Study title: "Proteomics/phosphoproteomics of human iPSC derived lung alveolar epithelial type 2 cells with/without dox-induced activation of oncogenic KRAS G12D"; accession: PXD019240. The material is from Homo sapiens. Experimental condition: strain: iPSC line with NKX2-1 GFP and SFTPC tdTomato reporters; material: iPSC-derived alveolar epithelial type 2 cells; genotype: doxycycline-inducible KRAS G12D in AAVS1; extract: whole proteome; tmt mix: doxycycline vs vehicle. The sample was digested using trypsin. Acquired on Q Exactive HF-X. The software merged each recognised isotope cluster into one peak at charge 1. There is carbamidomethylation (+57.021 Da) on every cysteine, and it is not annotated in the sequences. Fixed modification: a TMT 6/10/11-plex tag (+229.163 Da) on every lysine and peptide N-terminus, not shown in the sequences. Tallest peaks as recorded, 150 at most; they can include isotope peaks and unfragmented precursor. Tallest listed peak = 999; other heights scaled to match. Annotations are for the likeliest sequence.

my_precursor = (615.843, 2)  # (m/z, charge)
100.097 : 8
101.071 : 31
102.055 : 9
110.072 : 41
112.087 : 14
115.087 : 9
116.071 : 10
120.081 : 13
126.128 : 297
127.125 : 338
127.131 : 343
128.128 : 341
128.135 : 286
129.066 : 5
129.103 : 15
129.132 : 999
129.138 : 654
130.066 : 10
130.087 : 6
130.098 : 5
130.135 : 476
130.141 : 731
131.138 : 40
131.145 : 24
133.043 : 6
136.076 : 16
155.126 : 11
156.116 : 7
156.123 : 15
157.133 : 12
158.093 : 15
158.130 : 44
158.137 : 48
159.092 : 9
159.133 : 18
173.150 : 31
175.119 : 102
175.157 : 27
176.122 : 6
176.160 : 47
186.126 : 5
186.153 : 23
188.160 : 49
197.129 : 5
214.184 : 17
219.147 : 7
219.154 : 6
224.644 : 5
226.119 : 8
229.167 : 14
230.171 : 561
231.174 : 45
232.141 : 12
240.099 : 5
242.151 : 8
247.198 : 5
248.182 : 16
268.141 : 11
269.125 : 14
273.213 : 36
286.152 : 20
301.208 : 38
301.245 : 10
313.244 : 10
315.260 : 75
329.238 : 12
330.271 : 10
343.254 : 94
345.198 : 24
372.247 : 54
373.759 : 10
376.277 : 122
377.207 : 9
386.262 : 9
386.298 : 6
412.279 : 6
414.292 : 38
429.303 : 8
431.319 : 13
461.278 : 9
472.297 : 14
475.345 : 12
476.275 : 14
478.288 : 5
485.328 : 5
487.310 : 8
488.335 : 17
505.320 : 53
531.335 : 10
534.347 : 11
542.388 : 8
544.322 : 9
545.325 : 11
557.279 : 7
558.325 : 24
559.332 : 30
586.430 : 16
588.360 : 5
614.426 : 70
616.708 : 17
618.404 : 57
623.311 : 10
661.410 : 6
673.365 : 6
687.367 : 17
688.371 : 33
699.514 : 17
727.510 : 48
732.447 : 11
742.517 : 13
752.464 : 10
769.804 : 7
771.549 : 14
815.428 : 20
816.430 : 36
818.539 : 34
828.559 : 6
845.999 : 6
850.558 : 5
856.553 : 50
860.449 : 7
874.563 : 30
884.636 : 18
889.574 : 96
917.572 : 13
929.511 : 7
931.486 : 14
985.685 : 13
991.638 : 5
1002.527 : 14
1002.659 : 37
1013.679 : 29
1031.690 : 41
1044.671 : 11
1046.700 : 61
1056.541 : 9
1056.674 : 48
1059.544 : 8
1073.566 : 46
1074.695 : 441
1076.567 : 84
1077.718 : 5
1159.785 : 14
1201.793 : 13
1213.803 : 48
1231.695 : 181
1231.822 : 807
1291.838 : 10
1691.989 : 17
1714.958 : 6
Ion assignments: 175.12 y1 +R, 544.32 y4 +QIQ, 673.37 y5 +E, 301.21 b1 +A, 372.25 b2 +A, 558.33 b3 +W, 687.37 b4 +E, 815.43 b5 +Q, 158.09 y1-17, 286.15 y2-17, 273.21 a1, 101.07 Imm-Q, 102.06 Imm-E, 112.09 Imm-R-17, 159.09 Imm-W, 230.17 cleaved tag, 126.13 tag reporter, 127.13 tag reporter, 127.13 tag reporter, 128.13 tag reporter, 128.14 tag reporter, 129.13 tag reporter, 129.14 tag reporter, 130.14 tag reporter, 130.14 tag reporter, 131.14 tag reporter, 131.15 tag reporter, 176.12 y1 13C, 231.17 cleaved tag 13C
Proposed sequence: AAWEQIQR - 0.90
Molecular formula: C52[13C]4H88N15[15N]O15
Precursor neutral mass: 1229.671 Da
Residues whose order the peaks leave open: I6-Q7